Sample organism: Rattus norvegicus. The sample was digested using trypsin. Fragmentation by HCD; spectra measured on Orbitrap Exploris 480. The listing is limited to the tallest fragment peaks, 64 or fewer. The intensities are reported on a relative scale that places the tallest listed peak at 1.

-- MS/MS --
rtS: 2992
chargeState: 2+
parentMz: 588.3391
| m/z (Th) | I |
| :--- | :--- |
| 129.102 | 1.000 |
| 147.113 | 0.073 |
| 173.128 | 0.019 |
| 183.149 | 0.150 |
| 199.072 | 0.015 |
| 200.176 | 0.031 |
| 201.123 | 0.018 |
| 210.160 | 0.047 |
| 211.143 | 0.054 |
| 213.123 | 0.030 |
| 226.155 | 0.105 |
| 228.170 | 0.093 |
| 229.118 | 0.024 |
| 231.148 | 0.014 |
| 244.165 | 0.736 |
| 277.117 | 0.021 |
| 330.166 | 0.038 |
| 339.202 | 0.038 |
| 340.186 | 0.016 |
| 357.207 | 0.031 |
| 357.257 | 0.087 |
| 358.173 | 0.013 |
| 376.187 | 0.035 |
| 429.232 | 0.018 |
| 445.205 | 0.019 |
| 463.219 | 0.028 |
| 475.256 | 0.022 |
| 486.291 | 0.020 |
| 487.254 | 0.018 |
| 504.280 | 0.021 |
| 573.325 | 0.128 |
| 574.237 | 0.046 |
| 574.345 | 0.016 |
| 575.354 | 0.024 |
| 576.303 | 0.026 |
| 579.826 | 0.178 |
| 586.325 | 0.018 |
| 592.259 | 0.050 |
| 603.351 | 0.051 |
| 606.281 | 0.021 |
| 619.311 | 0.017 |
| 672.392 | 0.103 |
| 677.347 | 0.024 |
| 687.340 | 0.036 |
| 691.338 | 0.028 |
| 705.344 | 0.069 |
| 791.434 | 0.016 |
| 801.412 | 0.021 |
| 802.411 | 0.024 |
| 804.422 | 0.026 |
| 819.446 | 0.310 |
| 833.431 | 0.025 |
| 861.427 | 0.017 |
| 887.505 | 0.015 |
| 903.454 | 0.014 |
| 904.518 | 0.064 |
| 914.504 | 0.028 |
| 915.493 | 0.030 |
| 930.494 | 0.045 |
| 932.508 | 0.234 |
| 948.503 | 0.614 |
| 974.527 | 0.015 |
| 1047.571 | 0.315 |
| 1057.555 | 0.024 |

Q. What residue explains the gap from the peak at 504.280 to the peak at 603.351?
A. The distance between the peaks is 99.071, which fits the residue mass of valine (V), 99.068.

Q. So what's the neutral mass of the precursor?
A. The neutral mass is 1174.664 Da, from (m/z − 1.00728) × 2.

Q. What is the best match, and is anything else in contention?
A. KVEFVSELPK
Confidence in the match: 99%
Competing matches: none found

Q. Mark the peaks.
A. y1-H2O = 129.102 | y2 = 244.165 | y8 = 948.503 | y9 = 1047.571 | b8 = 932.508 | precursor-NH3²⁺ = 579.826 | y5 = 573.325 | y2-H2O = 226.155 | y6 = 672.392 | b2 = 228.170 | y1 = 147.113 | a8 = 904.518 | b2-NH3 = 211.143 | b5 = 603.351 | b2-H2O = 210.160 | y8-H2O = 930.494 | b3-H2O = 339.202 | int SEL = 330.166 | int VEF = 376.187 | a2 = 200.176 | int EFVS = 463.219 | b8-H2O = 914.504 | a5 = 575.354 | int VE = 229.118 | int VEFV = 475.256 | b4 = 504.280 | int EF = 277.117 | b7-H2O = 801.412 | y4 = 486.291 | int VE-CO = 201.123 | b5-NH3 = 586.325 | b4-NH3 = 487.254 | int VSEL = 429.232 | b3-NH3 = 340.186 | int VEF-H2O = 358.173